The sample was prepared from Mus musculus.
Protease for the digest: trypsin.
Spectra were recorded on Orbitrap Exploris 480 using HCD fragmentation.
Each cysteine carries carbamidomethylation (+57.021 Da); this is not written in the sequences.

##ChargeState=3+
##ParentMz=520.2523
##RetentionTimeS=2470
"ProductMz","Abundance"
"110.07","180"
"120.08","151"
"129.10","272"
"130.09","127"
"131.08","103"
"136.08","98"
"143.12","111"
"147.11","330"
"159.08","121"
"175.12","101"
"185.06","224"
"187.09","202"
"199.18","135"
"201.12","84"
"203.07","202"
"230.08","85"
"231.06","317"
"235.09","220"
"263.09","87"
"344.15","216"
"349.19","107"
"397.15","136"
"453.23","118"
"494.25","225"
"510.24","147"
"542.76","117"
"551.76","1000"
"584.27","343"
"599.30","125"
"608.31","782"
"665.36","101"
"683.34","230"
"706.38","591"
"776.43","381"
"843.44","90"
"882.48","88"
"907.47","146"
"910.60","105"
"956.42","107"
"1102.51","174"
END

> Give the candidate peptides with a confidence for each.
DDILN(+0.98)GSHPVSFEK
Assignment confidence: 0.99

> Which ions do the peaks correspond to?
| m/z | ion |
|---|---|
| 147.11 | y1 +K |
| 706.38 | y6 |
| 843.44 | y7 +H |
| 494.25 | y9++ +GS |
| 1102.51 | y10 +N(+0.98) |
| 551.76 | y10++ |
| 608.31 | y11++ +L |
| 231.06 | b2 +DD |
| 344.15 | b3 +I |
| 129.10 | y1-H2O |
| 130.09 | y1-NH3 |
| 542.76 | y10-H2O++ |
| 599.30 | y11-H2O++ |
| 203.07 | a2 |
| 397.15 | int(N(+0.98)GSH) |
| 110.07 | immonium H |
| 120.08 | immonium F |

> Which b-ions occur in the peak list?
b2 and b3.